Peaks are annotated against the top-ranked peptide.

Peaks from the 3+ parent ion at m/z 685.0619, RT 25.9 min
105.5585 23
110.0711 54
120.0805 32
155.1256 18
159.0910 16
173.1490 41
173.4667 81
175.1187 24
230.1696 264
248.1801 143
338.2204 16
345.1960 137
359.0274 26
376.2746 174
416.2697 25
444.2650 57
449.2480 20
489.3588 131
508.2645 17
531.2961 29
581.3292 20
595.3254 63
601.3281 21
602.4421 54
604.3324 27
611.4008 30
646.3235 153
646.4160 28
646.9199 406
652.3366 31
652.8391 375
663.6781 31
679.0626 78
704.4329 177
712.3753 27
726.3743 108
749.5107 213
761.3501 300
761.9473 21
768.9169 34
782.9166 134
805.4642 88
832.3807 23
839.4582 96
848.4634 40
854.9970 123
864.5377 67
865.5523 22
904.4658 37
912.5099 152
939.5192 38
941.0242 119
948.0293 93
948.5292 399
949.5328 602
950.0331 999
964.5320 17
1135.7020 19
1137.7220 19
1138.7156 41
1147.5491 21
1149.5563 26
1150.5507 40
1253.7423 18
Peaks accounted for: 376.2746 y1, 489.3588 y2, 602.4421 y3, 749.5107 y4, 864.5377 y5, 611.4008 y6 2+, 646.9199 y7 2+, 704.4329 y8 2+, 761.9473 y9 2+, 805.4642 y10 2+, 854.9970 y11 2+, 345.1960 b1, 444.2650 b2, 531.2961 b3, 646.3235 b4, 761.3501 b5, 832.3807 b6, 595.3254 b7 2+, 652.8391 b8 2+, 726.3743 b9 2+, 782.9166 b10 2+, 839.4582 b11 2+, 416.2697 a2, 679.0626 parent-H2O 3+, 120.0805 immonium F, 230.1696 whole tag
Best match: (+229.16)-DVSDDAK(+229.16)DFILK(+229.16) (confidence 99%)
Monoisotopic mass: 2052.1712 Da
Explained intensity: 50%
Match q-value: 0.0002
From protein: calcium/calmodulin-dependent protein kinase (CTHT_0057770, G0SCM6)
Residues: 246-257
Protein's organism: Chaetomium thermophilum
Order not shown by the fragments: none

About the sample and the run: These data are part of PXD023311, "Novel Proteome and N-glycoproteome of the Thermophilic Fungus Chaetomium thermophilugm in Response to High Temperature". Species: Thermochaetoides thermophila. Experimental condition: strain: CGMCC 3.17990; material: mycelium; medium: CCM medium; time: 3 days growth; temperature: 30, 50 and 55 °C mixed in one TMT set; fraction: 14. The enzyme used for digestion was trypsin. Instrument and fragmentation method: Q Exactive Plus, HCD.